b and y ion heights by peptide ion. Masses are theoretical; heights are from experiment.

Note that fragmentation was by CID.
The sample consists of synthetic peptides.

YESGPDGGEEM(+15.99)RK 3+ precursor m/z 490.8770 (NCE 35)
147.113 : 0.2 (y1)
225.628 : 0.2 (y3^2)
290.150 : 0.5 (y4^2)
293.113 : 25.8 (b2)
354.671 : 0.1 (y5^2)
380.145 : 2.1 (b3)
383.182 : 0.1 (y6^2)
411.692 : 5.6 (y7^2)
437.167 : 0.4 (b4)
450.249 : 0.3 (y3)
517.732 : 4.2 (y9^2)
546.243 : 10.1 (y10^2)
579.292 : 0.2 (y4)
589.759 : 100.0 (y11^2)
649.246 : 1.2 (b6)
654.280 : 11.5 (y12^2)
662.759 : 0.1 (b12^2)
706.268 : 0.1 (b7)
763.289 : 0.1 (b8)
765.356 : 0.1 (y6)
822.377 : 0.8 (y7)
892.332 : 0.1 (b9)
937.404 : 0.1 (y8)
1021.375 : 0.1 (b10)

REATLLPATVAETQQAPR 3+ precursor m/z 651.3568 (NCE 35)
272.172 : 62.6 (y2)
286.151 : 0.2 (b2)
286.164 : 0.2 (b5^2)
300.167 : 0.4 (y5^2)
342.706 : 0.2 (b6^2)
343.209 : 28.5 (y3)
350.690 : 1.7 (y6^2)
391.232 : 1.5 (b7^2)
415.212 : 1.2 (y7^2)
426.751 : 2.0 (b8^2)
450.730 : 4.4 (y8^2)
458.236 : 1.1 (b4)
471.267 : 20.0 (y4)
477.274 : 5.4 (b9^2)
500.265 : 2.0 (y9^2)
526.809 : 15.1 (b10^2)
550.788 : 1.8 (y10^2)
562.327 : 30.3 (b11^2)
571.320 : 3.4 (b5)
586.307 : 1.1 (y11^2)
599.326 : 17.2 (y5)
626.848 : 14.3 (b12^2)
634.833 : 5.9 (y12^2)
677.372 : 19.7 (b13^2)
684.404 : 21.6 (b6)
691.375 : 1.4 (y13^2)
700.374 : 13.3 (y6)
741.402 : 19.6 (b14^2)
747.917 : 3.7 (y14^2)
781.457 : 0.5 (b7)
798.441 : 1.4 (y15^2)
805.431 : 52.1 (b15^2)
829.416 : 15.8 (y7)
833.960 : 0.9 (y16^2)
840.949 : 100.0 (b16^2)
852.494 : 3.3 (b8)
889.476 : 2.1 (b17^2)
898.481 : 0.3 (y17^2)
900.453 : 19.2 (y8)
953.541 : 2.9 (b9)
999.522 : 1.8 (y9)
1052.610 : 6.2 (b10)
1100.569 : 0.5 (y10)
1123.647 : 2.2 (b11)
1171.607 : 0.2 (y11)
1252.690 : 1.4 (b12)
1268.659 : 0.1 (y12)
1353.737 : 0.4 (b13)

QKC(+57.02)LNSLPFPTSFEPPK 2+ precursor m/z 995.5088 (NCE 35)
341.218 : 14.3 (y3)
417.191 : 0.9 (b3)
470.261 : 1.2 (y4)
471.247 : 0.6 (b8^2)
525.269 : 1.7 (y9^2)
530.276 : 1.4 (b4)
593.308 : 0.1 (b10^2)
617.329 : 1.6 (y5)
644.318 : 2.4 (b5)
673.853 : 0.4 (y12^2)
687.348 : 1.2 (b12^2)
704.361 : 4.4 (y6)
730.875 : 2.2 (y13^2)
731.350 : 3.9 (b6)
787.417 : 2.2 (y14^2)
805.409 : 2.6 (y7)
844.435 : 11.4 (b7)
867.432 : 2.9 (y15^2)
902.462 : 23.3 (y8)
922.456 : 6.3 (b16^2)
931.479 : 16.6 (y16^2)
941.487 : 4.2 (b8)
1049.530 : 3.4 (y9)
1088.556 : 5.8 (b9)
1146.583 : 100.0 (y10)
1185.609 : 0.9 (b10)
1259.667 : 11.7 (y11)
1286.656 : 1.8 (b11)
1346.699 : 13.3 (y12)
1373.688 : 0.3 (b12)
1460.742 : 11.8 (y13)
1520.757 : 1.5 (b13)
1573.826 : 3.5 (y14)
1649.799 : 11.6 (b14)
1733.857 : 5.3 (y15)
1746.852 : 0.1 (b15)
1843.905 : 1.0 (b16)

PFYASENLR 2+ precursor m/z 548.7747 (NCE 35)
175.119 : 1.2 (y1)
245.128 : 29.1 (b2)
288.203 : 1.1 (y2)
309.664 : 0.1 (y5^2)
345.182 : 0.1 (y6^2)
402.246 : 5.0 (y3)
408.192 : 18.9 (b3)
426.714 : 1.0 (y7^2)
479.229 : 12.8 (b4)
500.248 : 2.4 (y8^2)
531.289 : 7.8 (y4)
566.261 : 2.9 (b5)
618.321 : 31.6 (y5)
689.358 : 38.7 (y6)
695.304 : 1.4 (b6)
809.346 : 0.7 (b7)
852.421 : 100.0 (y7)
922.430 : 1.4 (b8)
999.489 : 9.9 (y8)

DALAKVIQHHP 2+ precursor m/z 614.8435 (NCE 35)
187.071 : 1.5 (b2)
250.147 : 0.1 (b5^2)
253.130 : 3.2 (y2)
299.682 : 0.4 (b6^2)
300.155 : 7.1 (b3)
316.169 : 0.4 (y5^2)
356.224 : 0.5 (b7^2)
371.193 : 5.0 (b4)
390.188 : 2.1 (y3)
420.253 : 0.4 (b8^2)
429.751 : 2.8 (y7^2)
465.269 : 5.5 (y8^2)
488.782 : 3.1 (b9^2)
499.287 : 3.5 (b5)
518.247 : 3.9 (y4)
521.811 : 2.0 (y9^2)
557.312 : 100.0 (b10^2)
557.330 : 100.0 (y10^2)
598.356 : 10.0 (b6)
631.331 : 6.5 (y5)
711.440 : 5.3 (b7)
730.399 : 10.6 (y6)
839.499 : 4.3 (b8)
858.494 : 6.0 (y7)
929.532 : 3.7 (y8)
976.557 : 19.8 (b9)
1042.616 : 0.2 (y9)
1113.616 : 4.1 (b10)
1113.653 : 4.1 (y10)

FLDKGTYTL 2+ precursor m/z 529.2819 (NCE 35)
233.150 : 59.9 (y2)
261.160 : 28.4 (b2)
376.187 : 6.3 (b3)
396.213 : 6.5 (y3)
399.206 : 1.8 (y7^2)
413.211 : 2.2 (b7^2)
455.748 : 2.4 (y8^2)
463.735 : 76.9 (b8^2)
497.261 : 4.4 (y4)
504.282 : 7.0 (b4)
554.282 : 3.2 (y5)
561.303 : 1.5 (b5)
662.351 : 13.2 (b6)
682.377 : 5.8 (y6)
797.404 : 100.0 (y7)
825.414 : 45.1 (b7)
910.488 : 4.3 (y8)
926.462 : 47.8 (b8)

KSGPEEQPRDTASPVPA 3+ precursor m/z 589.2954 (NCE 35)
187.108 : 10.8 (y2)
216.134 : 0.1 (b2)
273.156 : 0.1 (b3)
286.176 : 0.1 (y3)
370.208 : 0.1 (b4)
383.229 : 0.5 (y4)
427.206 : 0.1 (b8^2)
457.241 : 0.1 (y9^2)
470.261 : 0.2 (y5)
499.251 : 0.1 (b5)
505.257 : 0.1 (b9^2)
505.767 : 0.1 (y10^2)
562.770 : 0.2 (b10^2)
569.796 : 0.1 (y11^2)
628.294 : 0.1 (b6)
642.346 : 0.1 (y7)
648.813 : 0.2 (b12^2)
692.329 : 3.5 (b13^2)
698.839 : 0.1 (y13^2)
740.855 : 0.3 (b14^2)
757.373 : 0.1 (y8)
790.389 : 100.0 (b15^2)
819.392 : 0.6 (y16^2)
838.916 : 0.1 (b16^2)
853.405 : 0.1 (b8)
1124.533 : 0.1 (b10)
1138.585 : 0.1 (y11)
1267.628 : 0.1 (y12)
1296.618 : 0.1 (b12)
1383.650 : 0.1 (b13)

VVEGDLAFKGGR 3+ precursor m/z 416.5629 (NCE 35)
145.085 : 0.1 (y3^2)
175.119 : 1.2 (y1)
199.144 : 100.0 (b2)
209.132 : 0.2 (y4^2)
232.140 : 0.3 (y2)
282.666 : 1.3 (y5^2)
289.162 : 2.5 (y3)
318.185 : 1.8 (y6^2)
328.187 : 11.9 (b3)
374.727 : 19.0 (y7^2)
385.208 : 1.6 (b4)
417.257 : 0.1 (y4)
432.240 : 3.5 (y8^2)
480.263 : 0.3 (b9^2)
500.235 : 3.5 (b5)
508.774 : 0.3 (b10^2)
537.285 : 0.4 (b11^2)
564.325 : 1.4 (y5)
574.807 : 59.7 (y11^2)
613.319 : 0.2 (b6)
635.362 : 1.1 (y6)
684.356 : 0.5 (b7)
748.446 : 0.4 (y7)
831.425 : 0.4 (b8)
863.473 : 0.1 (y8)
920.495 : 0.1 (y9)
959.520 : 0.1 (b9)

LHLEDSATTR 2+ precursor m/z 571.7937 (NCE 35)
175.119 : 0.7 (y1)
251.150 : 42.7 (b2)
268.145 : 0.1 (y5^2)
276.167 : 0.7 (y2)
348.172 : 0.1 (b6^2)
364.234 : 21.2 (b3)
377.214 : 2.2 (y3)
390.180 : 0.2 (y7^2)
434.214 : 0.2 (b8^2)
446.722 : 0.6 (y8^2)
448.251 : 1.8 (y4)
493.277 : 5.6 (b4)
515.252 : 44.1 (y9^2)
535.283 : 12.1 (y5)
608.304 : 7.9 (b5)
650.310 : 10.7 (y6)
695.336 : 0.9 (b6)
766.373 : 1.5 (b7)
779.353 : 35.2 (y7)
867.421 : 1.1 (b8)
892.437 : 100.0 (y8)
968.468 : 1.0 (b9)
1029.496 : 0.4 (y9)

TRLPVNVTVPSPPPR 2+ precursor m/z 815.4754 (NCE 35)
258.156 : 13.5 (b2)
272.172 : 5.1 (y2)
369.224 : 6.7 (y3)
371.240 : 11.9 (b3)
375.219 : 2.0 (y7^2)
441.264 : 4.1 (b8^2)
466.277 : 43.9 (y4)
468.293 : 11.1 (b4)
475.277 : 1.6 (y9^2)
490.798 : 2.3 (b9^2)
532.298 : 2.6 (y10^2)
539.324 : 5.2 (b10^2)
553.309 : 7.8 (y5)
567.361 : 5.2 (b5)
581.833 : 2.7 (y11^2)
630.359 : 6.2 (y12^2)
631.367 : 2.0 (b12^2)
650.362 : 100.0 (y6)
679.893 : 1.5 (b13^2)
681.404 : 6.3 (b6)
686.901 : 9.9 (y13^2)
728.420 : 6.5 (b14^2)
749.430 : 32.3 (y7)
764.952 : 8.6 (y14^2)
780.473 : 12.5 (b7)
850.478 : 50.8 (y8)
881.520 : 9.1 (b8)
949.547 : 21.5 (y9)
980.589 : 55.2 (b9)
1063.589 : 27.7 (y10)
1077.641 : 3.9 (b10)
1162.658 : 5.0 (y11)
1164.674 : 73.8 (b11)
1259.711 : 78.9 (y12)
1261.726 : 9.3 (b12)
1358.779 : 1.0 (b13)
1372.795 : 44.3 (y13)
1455.832 : 6.9 (b14)

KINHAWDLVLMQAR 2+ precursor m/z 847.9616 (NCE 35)
246.156 : 1.1 (y2)
356.229 : 2.1 (b3)
374.215 : 6.1 (y3)
433.219 : 0.8 (b7^2)
473.263 : 1.2 (y8^2)
493.288 : 8.3 (b4)
505.255 : 12.2 (y4)
539.296 : 1.5 (b9^2)
564.325 : 12.6 (b5)
566.303 : 1.2 (y9^2)
595.838 : 1.3 (b10^2)
618.339 : 21.5 (y5)
661.358 : 2.4 (b11^2)
717.408 : 15.2 (y6)
725.387 : 2.0 (b12^2)
727.372 : 22.9 (y12^2)
750.405 : 10.2 (b6)
783.914 : 10.9 (y13^2)
830.492 : 100.0 (y7)
865.432 : 20.2 (b7)
945.519 : 23.1 (y8)
978.516 : 5.5 (b8)
1077.584 : 10.6 (b9)
1131.598 : 50.6 (y9)
1190.668 : 7.8 (b10)
1202.635 : 37.9 (y10)
1321.708 : 4.8 (b11)
1339.694 : 12.1 (y11)
1449.767 : 2.4 (b12)
1453.737 : 3.7 (y12)
1520.804 : 3.2 (b13)
1566.821 : 0.5 (y13)

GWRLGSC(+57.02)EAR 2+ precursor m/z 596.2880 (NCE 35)
175.119 : 5.1 (y1)
244.108 : 17.1 (b2)
246.156 : 55.7 (y2)
285.661 : 0.6 (b5^2)
329.177 : 0.4 (b6^2)
340.145 : 1.3 (y6^2)
375.199 : 2.2 (y3)
400.209 : 14.2 (b3)
409.192 : 1.6 (b7^2)
473.714 : 2.4 (b8^2)
474.738 : 6.9 (y8^2)
509.232 : 4.5 (b9^2)
513.293 : 6.1 (b4)
535.229 : 5.9 (y4)
567.777 : 16.0 (y9^2)
570.315 : 10.8 (b5)
622.261 : 7.4 (y5)
657.347 : 3.6 (b6)
679.283 : 38.6 (y6)
792.367 : 49.7 (y7)
817.377 : 6.1 (b7)
946.420 : 100.0 (b8)
948.468 : 6.4 (y8)
1017.457 : 21.0 (b9)
1134.547 : 0.1 (y9)